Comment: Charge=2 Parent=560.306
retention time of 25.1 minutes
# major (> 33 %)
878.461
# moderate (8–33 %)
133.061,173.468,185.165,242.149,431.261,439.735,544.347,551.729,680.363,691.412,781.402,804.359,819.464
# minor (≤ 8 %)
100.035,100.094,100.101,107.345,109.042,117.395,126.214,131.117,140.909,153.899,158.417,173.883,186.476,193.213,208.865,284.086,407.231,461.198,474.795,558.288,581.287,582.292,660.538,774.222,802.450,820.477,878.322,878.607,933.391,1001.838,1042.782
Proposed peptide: LQPTVSSPYK
Conf.: 99%
Mods: none
Monoisotopic mass: 1118.5972 Da
Backbone bonds with an ion: 5 of 9
Species: Schizosaccharomyces japonicus
Annotation: y8 at 878.461, y8^2 at 439.735, b2 at 242.149, y6 at 680.363, y7 at 781.402, y3 at 407.231, y5 at 581.287

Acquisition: Species of origin: Schizosaccharomyces japonicus. Sample details: material: vegetative cells; genotype: Pab2-TurboID fusion; treatment: bait: Pab2-TurboID proximity labeling; extract: streptavidin enrichment of biotinylated proteins. Enzymatic digestion was performed using trypsin. Run on Orbitrap Fusion, fragmented with HCD.